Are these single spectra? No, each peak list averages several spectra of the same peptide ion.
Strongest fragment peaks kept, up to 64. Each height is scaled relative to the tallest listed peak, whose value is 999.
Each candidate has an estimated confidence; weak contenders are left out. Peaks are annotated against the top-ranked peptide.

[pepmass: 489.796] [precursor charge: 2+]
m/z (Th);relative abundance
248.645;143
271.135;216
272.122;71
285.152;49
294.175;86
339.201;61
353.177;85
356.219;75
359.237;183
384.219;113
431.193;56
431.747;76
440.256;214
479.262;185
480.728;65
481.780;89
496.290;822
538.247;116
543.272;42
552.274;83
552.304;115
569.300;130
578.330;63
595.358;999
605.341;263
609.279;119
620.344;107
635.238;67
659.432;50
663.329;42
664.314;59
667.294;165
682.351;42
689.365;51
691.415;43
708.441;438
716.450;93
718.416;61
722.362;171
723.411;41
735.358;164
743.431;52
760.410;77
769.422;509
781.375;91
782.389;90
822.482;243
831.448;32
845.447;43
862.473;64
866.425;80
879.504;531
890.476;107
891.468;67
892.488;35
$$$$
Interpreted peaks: 359.237 -> y3 +ALR | 496.290 -> y4 +H | 248.645 -> y4²⁺ | 595.358 -> y5 +V | 708.441 -> y6 +I | 822.482 -> y7 +N | 879.504 -> y8 +G | 440.256 -> y8²⁺ | 271.135 -> b3 +VGN | 384.219 -> b4 +I | 620.344 -> b6 +VH | 479.262 -> y4-NH3 | 578.330 -> y5-NH3 | 691.415 -> y6-NH3 | 862.473 -> y8-NH3 | 431.747 -> y8-NH3²⁺ | 356.219 -> a4 | 285.152 -> internal-GNI
Possible peptides:
- VGNIVHALR (secure)
PTMs: none
Elemental formula: C43H75N15O11
Backbone bonds with an ion: 6 of 8
Stretches of unproven order: A7-R9

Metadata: The sample comes from Zea mays. The peptide ions were fragmented by CID.